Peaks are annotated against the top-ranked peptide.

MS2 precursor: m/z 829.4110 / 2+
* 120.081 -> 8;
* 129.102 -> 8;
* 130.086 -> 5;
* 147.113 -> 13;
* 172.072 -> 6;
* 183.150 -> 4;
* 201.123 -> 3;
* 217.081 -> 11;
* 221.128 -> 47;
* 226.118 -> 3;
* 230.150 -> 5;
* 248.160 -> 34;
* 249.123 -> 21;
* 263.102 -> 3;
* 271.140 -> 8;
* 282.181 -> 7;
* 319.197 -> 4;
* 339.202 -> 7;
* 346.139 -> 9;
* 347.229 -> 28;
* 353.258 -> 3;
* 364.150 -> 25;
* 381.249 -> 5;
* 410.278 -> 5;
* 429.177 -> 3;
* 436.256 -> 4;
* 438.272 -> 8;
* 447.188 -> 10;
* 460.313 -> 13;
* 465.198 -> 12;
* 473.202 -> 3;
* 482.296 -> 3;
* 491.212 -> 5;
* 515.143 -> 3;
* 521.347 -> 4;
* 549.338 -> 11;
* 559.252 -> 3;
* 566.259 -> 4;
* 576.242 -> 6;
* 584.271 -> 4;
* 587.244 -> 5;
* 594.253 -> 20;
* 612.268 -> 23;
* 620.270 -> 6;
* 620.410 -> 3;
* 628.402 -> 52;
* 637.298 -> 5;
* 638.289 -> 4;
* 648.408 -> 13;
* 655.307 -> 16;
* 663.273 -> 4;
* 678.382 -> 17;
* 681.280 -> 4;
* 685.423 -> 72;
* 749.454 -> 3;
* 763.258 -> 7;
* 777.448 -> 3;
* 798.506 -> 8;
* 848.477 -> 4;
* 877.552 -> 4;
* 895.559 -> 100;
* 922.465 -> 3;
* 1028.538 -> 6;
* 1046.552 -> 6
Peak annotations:
y1 +K 147.113
y2 +T 248.160
y3 +V 347.229
y4 +L 460.313
y6 +PA 628.402
y7 +G 685.423
y8 +L 798.506
y9 +P 895.559
y10 +C(triox) 1046.552
b2 +TF 249.123
b3 +D 364.150
b4 +T 465.198
b5 +F 612.268
b6 +C(triox) 763.258
y1-H2O 129.102
y1-NH3 130.086
y2-H2O 230.150
y9-H2O 877.552
y10-H2O 1028.538
b3-H2O 346.139
b4-H2O 447.188
b5-H2O 594.253
a2 221.128
a5 584.271
int VT 201.123
int DT 217.081
int GPA 226.118
int FD 263.102
int PAL 282.181
int LGPA 339.202
int PALV 381.249
int PLGPA 436.256
int PALVT 482.296
int DTFC(triox) 515.143
int PLGPAL 549.338
F immonium 120.081
Sequences that fit:
#1 TFDTFC(triox)PLGPALVTK | 90%
Mods: trioxidation on C6
Formula: C75H116N16O24S
Share of listed intensity explained: 79%
Cleavages seen: 12 of 14
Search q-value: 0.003
Residues whose order the peaks leave open: T1-F2, P10-A11

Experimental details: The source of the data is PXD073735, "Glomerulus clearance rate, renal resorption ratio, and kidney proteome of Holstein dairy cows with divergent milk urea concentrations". The sample is from Bos taurus. Proteins were cut into peptides with trypsin. Mass spectrometer used: Q Exactive HF.